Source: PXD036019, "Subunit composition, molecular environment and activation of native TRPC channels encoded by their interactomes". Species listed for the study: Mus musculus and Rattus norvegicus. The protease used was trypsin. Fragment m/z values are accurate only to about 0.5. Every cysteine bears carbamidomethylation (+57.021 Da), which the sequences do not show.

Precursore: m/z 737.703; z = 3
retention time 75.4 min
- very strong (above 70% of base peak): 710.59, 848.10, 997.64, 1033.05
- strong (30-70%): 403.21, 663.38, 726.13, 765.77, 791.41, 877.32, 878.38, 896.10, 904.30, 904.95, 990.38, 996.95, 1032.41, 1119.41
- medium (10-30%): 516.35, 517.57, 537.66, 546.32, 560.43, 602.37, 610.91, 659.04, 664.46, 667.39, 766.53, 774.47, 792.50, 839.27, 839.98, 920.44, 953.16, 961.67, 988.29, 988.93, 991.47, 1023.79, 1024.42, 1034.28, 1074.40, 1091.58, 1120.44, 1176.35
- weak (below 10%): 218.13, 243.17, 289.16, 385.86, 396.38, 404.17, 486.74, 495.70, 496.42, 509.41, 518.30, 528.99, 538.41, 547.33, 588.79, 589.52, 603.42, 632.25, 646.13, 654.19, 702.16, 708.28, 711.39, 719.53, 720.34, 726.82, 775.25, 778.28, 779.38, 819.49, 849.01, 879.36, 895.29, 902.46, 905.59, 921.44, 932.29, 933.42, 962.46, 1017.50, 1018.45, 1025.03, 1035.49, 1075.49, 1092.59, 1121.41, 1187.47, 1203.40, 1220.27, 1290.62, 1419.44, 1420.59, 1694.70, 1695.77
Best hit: LGEHNIDVLEGNEQFINAAK
Confidence: 90%
Lower-ranked matches: n/a
Formula: C96H151N27O33
Share of listed intensity explained: 47%
Bond coverage: 13 of 19
Identified fragments: 1033.05 -> b19²⁺; 848.10 -> b15²⁺; 997.64 -> b18²⁺; 710.59 -> b13²⁺; 403.21 -> y4; 663.38 -> y6; 904.95 -> b16²⁺; 896.10 -> b16-H2O²⁺; 791.41 -> y7; 546.32 -> y10²⁺; 988.93 -> b18-NH3²⁺ or b18-H2O²⁺; 516.35 -> y5; 1091.58 -> y10; 792.50 -> y7 13C; 610.91 -> y11²⁺; 664.46 -> y6 13C; 667.39 -> y12²⁺; 953.16 -> b17-H2O²⁺; 920.44 -> y8; 774.47 -> y14²⁺ or y7-NH3; 404.17 -> y4 13C; 1092.59 -> y10 13C; 289.16 -> y3; 396.38 -> y7²⁺; 779.38 -> b7; 1017.50 -> y9-NH3; 218.13 -> y2; 589.52 -> b11²⁺; 902.46 -> y8-H2O; 921.44 -> y8 13C; 496.42 -> b9²⁺